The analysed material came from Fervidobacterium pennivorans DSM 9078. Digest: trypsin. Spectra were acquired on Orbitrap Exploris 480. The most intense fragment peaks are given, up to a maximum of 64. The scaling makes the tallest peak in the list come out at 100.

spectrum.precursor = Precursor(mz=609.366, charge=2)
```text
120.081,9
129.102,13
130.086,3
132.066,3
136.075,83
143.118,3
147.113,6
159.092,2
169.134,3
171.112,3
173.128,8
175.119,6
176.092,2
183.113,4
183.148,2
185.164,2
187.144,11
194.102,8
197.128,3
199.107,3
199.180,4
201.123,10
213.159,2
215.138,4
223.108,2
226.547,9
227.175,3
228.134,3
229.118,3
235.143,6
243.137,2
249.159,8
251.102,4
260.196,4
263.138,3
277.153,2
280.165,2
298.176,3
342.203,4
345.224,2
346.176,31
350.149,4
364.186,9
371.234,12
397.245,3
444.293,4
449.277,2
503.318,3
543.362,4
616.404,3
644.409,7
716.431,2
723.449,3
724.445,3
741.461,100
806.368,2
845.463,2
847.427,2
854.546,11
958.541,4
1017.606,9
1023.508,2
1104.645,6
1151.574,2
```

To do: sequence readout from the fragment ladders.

Precursor record: m/z 609.366 | charge 2+ | neutral mass 1216.717 Da.

From the C-terminus, the y series, with water plus one proton (19.018) as its origin:
y1 175.119: +156.101 = R
y3 345.224: +170.105 = a gap, perhaps A + V, or G + L/I
y4 444.293: +99.069 = V
y5 543.362: +99.069 = V
y6 644.409: +101.047 = T
y7 741.461: +97.052 = P
y8 854.546: +113.085 = L/I
y9 1017.606: +163.060 = Y
y10 1104.645: +87.039 = S
Gap between the last y ion and the whole peptide (MH+): 113.08 = L/I

b series, reading in from the N-terminus, initial value a proton (1.007):
b2 201.123: +200.116 = a gap, perhaps L/I + S, or T + V
b3 364.186: +163.063 = Y

So far the sequence reads LSYLPTVV[170.105]R, with masses in place of the unread parts. L is written for L/I.

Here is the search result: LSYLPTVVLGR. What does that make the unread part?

- LG: calculated 170.106, observed 170.105
Total: 1216.718 Da calculated, 1216.717 Da from the precursor.

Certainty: near certain
What each peak is:
mz,ion
136.08,imm(Y)
143.12,internal LG-CO
171.11,internal LG
173.13,a2
175.12,y1
183.11,b2-H2O
185.16,internal VL-CO
199.11,internal PT
201.12,b2
213.16,internal VL
223.11,internal SY-CO
249.16,internal YL-CO
251.10,internal SY
277.15,internal YL
280.17,internal PTV-H2O
298.18,internal PTV
345.22,y3
346.18,b3-H2O
364.19,b3
371.23,y7 2+
397.25,internal PTVV
444.29,y4
543.36,y5
644.41,y6
723.45,y7-H2O
741.46,y7
854.55,y8
1017.61,y9
1104.65,y10